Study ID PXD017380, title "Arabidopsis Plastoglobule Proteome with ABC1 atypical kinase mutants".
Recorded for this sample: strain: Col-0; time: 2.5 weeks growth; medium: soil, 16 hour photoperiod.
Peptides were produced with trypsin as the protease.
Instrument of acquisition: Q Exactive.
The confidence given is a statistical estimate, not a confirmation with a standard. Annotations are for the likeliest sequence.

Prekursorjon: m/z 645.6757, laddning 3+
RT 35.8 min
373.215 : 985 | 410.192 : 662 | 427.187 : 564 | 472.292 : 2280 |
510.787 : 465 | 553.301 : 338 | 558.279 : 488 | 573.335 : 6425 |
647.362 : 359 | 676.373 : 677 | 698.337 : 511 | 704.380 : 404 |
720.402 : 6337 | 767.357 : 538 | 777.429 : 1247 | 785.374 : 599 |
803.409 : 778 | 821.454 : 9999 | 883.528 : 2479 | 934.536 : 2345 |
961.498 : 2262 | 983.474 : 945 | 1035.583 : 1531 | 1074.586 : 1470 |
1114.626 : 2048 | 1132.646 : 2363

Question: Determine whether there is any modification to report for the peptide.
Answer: No.

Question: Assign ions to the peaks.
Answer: 373.215 [y3+ +TPR] | 472.292 [y4+ +V] | 573.335 [y5+ +T] | 720.402 [y6+ +F] | 821.454 [y7+ +T] | 934.536 [y8+ +I] | 1035.583 [y9+ +T] | 1132.646 [y10+ +P] | 558.279 [b5+] | 1114.626 [y10-H2O+] | 427.187 [b4-H2O+] | 698.337 [b7-H2O+] | 785.374 [b8-H2O+] | 983.474 [b10-H2O+]

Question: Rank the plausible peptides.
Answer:
1) VESELSASPTITFTVTPR, very high

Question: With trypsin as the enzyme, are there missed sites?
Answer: No missed sites.

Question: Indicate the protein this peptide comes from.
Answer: Protein SUPPRESSOR OF QUENCHING 1, chloroplastic (SOQ1, Q8VZ10), residues 1025 to 1042 (not unique: other genes encoding it, 1).